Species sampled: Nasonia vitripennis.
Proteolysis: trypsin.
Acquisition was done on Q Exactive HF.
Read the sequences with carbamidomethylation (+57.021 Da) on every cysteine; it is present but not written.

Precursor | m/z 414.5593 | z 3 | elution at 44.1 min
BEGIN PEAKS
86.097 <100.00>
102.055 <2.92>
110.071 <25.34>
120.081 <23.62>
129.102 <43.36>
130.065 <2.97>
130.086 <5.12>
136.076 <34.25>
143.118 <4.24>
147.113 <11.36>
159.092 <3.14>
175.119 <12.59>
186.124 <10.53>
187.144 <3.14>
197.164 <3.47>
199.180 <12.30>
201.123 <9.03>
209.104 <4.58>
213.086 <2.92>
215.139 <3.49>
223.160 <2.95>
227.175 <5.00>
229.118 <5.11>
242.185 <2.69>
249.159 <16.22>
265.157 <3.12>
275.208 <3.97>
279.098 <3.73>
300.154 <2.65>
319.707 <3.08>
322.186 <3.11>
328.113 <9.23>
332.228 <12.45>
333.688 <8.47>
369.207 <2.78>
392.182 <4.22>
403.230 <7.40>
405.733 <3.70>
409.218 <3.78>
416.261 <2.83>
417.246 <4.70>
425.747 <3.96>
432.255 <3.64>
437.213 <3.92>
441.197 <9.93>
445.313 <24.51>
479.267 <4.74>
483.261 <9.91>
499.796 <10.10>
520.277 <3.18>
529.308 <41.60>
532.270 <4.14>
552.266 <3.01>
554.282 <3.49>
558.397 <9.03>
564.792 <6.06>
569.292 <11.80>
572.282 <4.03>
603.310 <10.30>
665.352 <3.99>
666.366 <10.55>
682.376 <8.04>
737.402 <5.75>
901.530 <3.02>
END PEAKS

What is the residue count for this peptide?
Number of residues: 11.

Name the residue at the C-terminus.
R (arginine).

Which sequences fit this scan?
LYDLAHPGLSR (confidence 0.99)

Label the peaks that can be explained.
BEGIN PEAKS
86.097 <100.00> [Imm-L/I]
102.055 <2.92> [n/a]
110.071 <25.34> [Imm-H]
120.081 <23.62> [n/a]
129.102 <43.36> [n/a]
130.065 <2.97> [n/a]
130.086 <5.12> [n/a]
136.076 <34.25> [Imm-Y]
143.118 <4.24> [n/a]
147.113 <11.36> [n/a]
159.092 <3.14> [n/a]
175.119 <12.59> [y1]
186.124 <10.53> [n/a]
187.144 <3.14> [n/a]
197.164 <3.47> [n/a]
199.180 <12.30> [n/a]
201.123 <9.03> [int. LS]
209.104 <4.58> [int. AH]
213.086 <2.92> [n/a]
215.139 <3.49> [n/a]
223.160 <2.95> [n/a]
227.175 <5.00> [n/a]
229.118 <5.11> [int. DL]
242.185 <2.69> [n/a]
249.159 <16.22> [a2]
265.157 <3.12> [y5++]
275.208 <3.97> [n/a]
279.098 <3.73> [int. YD]
300.154 <2.65> [int. DLA]
319.707 <3.08> [n/a]
322.186 <3.11> [int. LAH]
328.113 <9.23> [n/a]
332.228 <12.45> [n/a]
333.688 <8.47> [y6++]
369.207 <2.78> [y7++]
392.182 <4.22> [b3]
403.230 <7.40> [n/a]
405.733 <3.70> [n/a]
409.218 <3.78> [n/a]
416.261 <2.83> [n/a]
417.246 <4.70> [n/a]
425.747 <3.96> [y8++]
432.255 <3.64> [y4]
437.213 <3.92> [int. DLAH]
441.197 <9.93> [n/a]
445.313 <24.51> [n/a]
479.267 <4.74> [n/a]
483.261 <9.91> [y9++]
499.796 <10.10> [n/a]
520.277 <3.18> [n/a]
529.308 <41.60> [y5]
532.270 <4.14> [n/a]
552.266 <3.01> [n/a]
554.282 <3.49> [n/a]
558.397 <9.03> [n/a]
564.792 <6.06> [y10++]
569.292 <11.80> [n/a]
572.282 <4.03> [n/a]
603.310 <10.30> [n/a]
665.352 <3.99> [n/a]
666.366 <10.55> [y6]
682.376 <8.04> [n/a]
737.402 <5.75> [y7]
901.530 <3.02> [n/a]
END PEAKS
Probably mixed in: KLPDDLLLGKK/3 at m/z 413.93, with 147.113 (y1); 242.185 (b2); 275.208 (y2); 332.228 (y3); 445.313 (y4); 558.397 (y5); 569.292 (b5); 682.376 (b6); 901.530 (y8)